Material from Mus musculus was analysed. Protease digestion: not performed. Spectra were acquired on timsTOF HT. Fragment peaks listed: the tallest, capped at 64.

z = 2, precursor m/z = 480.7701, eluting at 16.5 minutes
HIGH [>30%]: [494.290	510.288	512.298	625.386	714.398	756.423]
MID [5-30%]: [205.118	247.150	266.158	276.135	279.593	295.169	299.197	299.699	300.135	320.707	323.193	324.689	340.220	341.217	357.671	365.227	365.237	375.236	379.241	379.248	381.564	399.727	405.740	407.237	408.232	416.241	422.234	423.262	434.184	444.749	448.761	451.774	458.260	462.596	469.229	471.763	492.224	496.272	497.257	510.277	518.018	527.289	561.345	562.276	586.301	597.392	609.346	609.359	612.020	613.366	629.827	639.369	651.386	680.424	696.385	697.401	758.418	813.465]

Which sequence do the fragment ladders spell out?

Precursor: m/z 480.7701; charge: 2+; neutral mass: 959.526 Da.

y ions: C-terminus first, starting mass water plus a proton (19.018):
y2 205.118: +186.100 = a gap, perhaps S + V
y? 586.301: +381.183 = a stretch that the mass alone does not identify
y? 714.398: +128.097 = K
y? 813.465: +99.067 = V
Final y -> MH+: 147.07 = F

b ladder from the N-terminus, baseline proton = 1.007:
b? 375.236: +374.229 = a stretch that the mass alone does not identify
b? 512.298: +137.062 = H
b? 625.386: +113.088 = L/I
b? 756.423: +131.037 = M
The gap from the last b ion to the whole peptide (MH+, less water) is 186.10, which corresponds to a gap, perhaps S + V

Partial sequence: FVKHLM(186.100 Da). Read L as L or I.

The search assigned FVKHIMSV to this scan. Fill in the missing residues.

The gap of 186.100 is SV, calculated 186.100.
The peptide's calculated mass is 959.526 Da.

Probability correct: 99%
Identified fragments: b_5 625.386; y_6 714.398; b_6 756.423; b_4 512.298; b_4-H2O 494.290; int. KHIM 510.288; a_5 597.392; y_2 205.118; y_6-H2O 696.385; y_7^2 407.237; b_7^2 422.234; b_3 375.236; precursor-H2O^2 471.763; int. KHI 379.248; y_5 586.301; int. VKH 365.227; y_7 813.465